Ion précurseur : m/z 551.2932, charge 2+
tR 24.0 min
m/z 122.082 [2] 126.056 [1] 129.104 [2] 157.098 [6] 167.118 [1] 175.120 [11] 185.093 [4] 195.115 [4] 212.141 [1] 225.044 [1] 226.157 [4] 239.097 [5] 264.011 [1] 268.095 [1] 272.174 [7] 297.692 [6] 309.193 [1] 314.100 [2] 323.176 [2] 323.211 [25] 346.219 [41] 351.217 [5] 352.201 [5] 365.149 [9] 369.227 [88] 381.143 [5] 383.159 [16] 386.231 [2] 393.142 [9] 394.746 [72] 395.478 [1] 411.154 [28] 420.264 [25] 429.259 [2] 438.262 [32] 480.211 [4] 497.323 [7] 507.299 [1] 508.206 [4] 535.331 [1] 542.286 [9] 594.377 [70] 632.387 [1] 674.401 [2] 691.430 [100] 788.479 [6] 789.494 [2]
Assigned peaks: 175.12 y1 +R, 272.17 y2 +P, 369.23 y3 +P, 497.32 y4 +K, 594.38 y5 +P, 297.69 y5++, 691.43 y6 +P, 346.22 y6++, 788.48 y7 +P, 394.75 y7++, 438.26 y8++ +S, 314.10 b3 +(-17.03)-QDS, 411.15 b4 +P, 508.21 b5 +P, 351.22 y3-H2O, 352.20 y3-NH3, 674.40 y6-NH3, 386.23 y7-NH3++, 429.26 y8-H2O++, 393.14 b4-H2O, 383.16 a4, 480.21 a5, 542.29 prec-H2O++, 157.10 int SP-CO, 167.12 int PP-CO, 185.09 int SP, 195.12 int PP, 226.16 int PK, 323.21 int PPK, 420.26 int PPPK
Assignment: (-17.03)-QDSPPPKPPR
Estimated confidence: 0.99
Modified residues: cyclisation to pyroglutamate on the N-terminus; Chemical formula: C49H76N14O15; Share of listed intensity explained: 94%; Species: Homo sapiens; Measured neutral mass: 1100.572 Da; Residues whose order the peaks leave open: Q1-D2

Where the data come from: Organism of origin: Homo sapiens. The digestion used trypsin. Ions fragmented via HCD.